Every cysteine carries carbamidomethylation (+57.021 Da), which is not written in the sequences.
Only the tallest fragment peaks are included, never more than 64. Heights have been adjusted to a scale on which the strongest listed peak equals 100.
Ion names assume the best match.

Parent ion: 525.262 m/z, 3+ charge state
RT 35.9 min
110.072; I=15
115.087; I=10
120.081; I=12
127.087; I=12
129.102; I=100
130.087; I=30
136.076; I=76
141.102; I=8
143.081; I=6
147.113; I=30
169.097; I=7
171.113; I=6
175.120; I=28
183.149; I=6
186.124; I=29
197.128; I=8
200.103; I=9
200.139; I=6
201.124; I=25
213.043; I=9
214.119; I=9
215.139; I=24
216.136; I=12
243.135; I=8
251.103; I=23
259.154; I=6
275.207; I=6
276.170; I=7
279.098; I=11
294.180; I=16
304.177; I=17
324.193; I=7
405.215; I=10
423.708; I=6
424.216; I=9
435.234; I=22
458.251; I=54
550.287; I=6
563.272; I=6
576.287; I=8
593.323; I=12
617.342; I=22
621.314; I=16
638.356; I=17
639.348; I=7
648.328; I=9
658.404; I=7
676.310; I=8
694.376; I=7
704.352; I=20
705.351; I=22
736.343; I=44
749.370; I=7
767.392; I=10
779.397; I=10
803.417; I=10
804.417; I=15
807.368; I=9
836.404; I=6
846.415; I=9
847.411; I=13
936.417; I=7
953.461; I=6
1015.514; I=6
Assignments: y1 (147.113); y2 (294.180); y5 (638.356); y6 (767.392); y8 (953.461); b2 (304.177); b4 (458.251); b5 (621.314); b6 (736.343); b7 (807.368); b8 (936.417); b10^2+ (576.287); y1-18 (129.102); y1-17 (130.087); y2-18 (276.170); y3-18 (405.215); y6-18 (749.370); a5 (593.323); F immonium (120.081); Y immonium (136.076)
Suggested sequence: RFPGYDAESKEFK
Estimated confidence: 0.99
Mods: none; Theoretical neutral mass: 1572.7573 Da; Share of listed intensity explained: 49%; Bonds covered: 9 of 12

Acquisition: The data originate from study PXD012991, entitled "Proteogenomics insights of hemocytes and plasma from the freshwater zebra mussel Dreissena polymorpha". Sample species: Dreissena polymorpha. Protein digestion was performed with trypsin. Acquisition was done on Q Exactive.